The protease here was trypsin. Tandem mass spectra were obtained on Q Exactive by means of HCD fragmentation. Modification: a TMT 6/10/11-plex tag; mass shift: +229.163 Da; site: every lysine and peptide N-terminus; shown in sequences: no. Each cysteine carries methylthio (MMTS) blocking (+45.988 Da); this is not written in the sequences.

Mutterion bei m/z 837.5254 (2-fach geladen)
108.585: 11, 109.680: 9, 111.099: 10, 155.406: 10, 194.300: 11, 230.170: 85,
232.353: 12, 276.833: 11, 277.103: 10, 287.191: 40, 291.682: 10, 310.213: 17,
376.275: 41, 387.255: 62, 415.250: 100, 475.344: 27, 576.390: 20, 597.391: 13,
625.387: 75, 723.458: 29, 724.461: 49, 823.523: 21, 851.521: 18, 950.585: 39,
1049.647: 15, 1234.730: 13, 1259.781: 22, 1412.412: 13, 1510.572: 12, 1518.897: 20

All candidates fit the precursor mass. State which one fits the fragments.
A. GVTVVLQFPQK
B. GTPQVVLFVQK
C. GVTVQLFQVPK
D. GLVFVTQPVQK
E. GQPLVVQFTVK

E, sequence GQPLVVQFTVK. The number of matched b and y ions is 2 for A, 2 for B, 2 for C, 2 for D and 13 for E.

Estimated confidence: 0.99
Fragment assignments: 415.250 (b2), 230.170 (whole tag), 625.387 (b4), 387.255 (a2), 724.461 (b5), 376.275 (y1), 287.191 (b1), 950.585 (y6), 723.458 (y4), 475.344 (y2), 1259.781 (y9), 823.523 (b6), 576.390 (y3), 851.521 (y5), 310.213 (int. PLV), 1049.647 (y7), 597.391 (a4)